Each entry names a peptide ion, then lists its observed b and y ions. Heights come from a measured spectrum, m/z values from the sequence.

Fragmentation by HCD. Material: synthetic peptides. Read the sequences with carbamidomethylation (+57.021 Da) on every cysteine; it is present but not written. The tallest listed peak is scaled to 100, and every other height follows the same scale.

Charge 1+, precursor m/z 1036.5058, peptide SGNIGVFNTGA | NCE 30
248.124 29 y3
259.104 71 b3
362.167 25 y4
372.188 59 b4
429.209 100 b5
509.235 30 y5
528.278 92 b6
675.346 37 b7

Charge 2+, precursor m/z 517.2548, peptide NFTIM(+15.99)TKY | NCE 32
182.081 35 y1
262.119 39 b2
310.176 28 y2
336.175 5 y5(2+)
363.166 13 b3
386.699 2 y6(2+)
411.224 28 y3
460.233 3 y7(2+)
476.250 5 b4
558.259 59 y4
671.343 57 y5
772.391 100 y6
919.459 6 y7

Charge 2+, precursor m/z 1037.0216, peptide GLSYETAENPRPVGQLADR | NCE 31
171.113 2 b2
175.119 100 y1
258.145 5 b3
290.146 5 y2
361.183 5 y3
474.267 2 y4
554.815 13 y10(2+)
611.836 37 y11(2+)
651.298 2 b6
659.347 8 y6
676.357 2 y12(2+)
711.876 5 y13(2+)
762.400 23 y14(2+)
851.378 2 b8
855.468 27 y8
951.969 5 y17(2+)
965.421 2 b9
1108.622 2 y10
1218.575 9 b11
1898.924 8 b18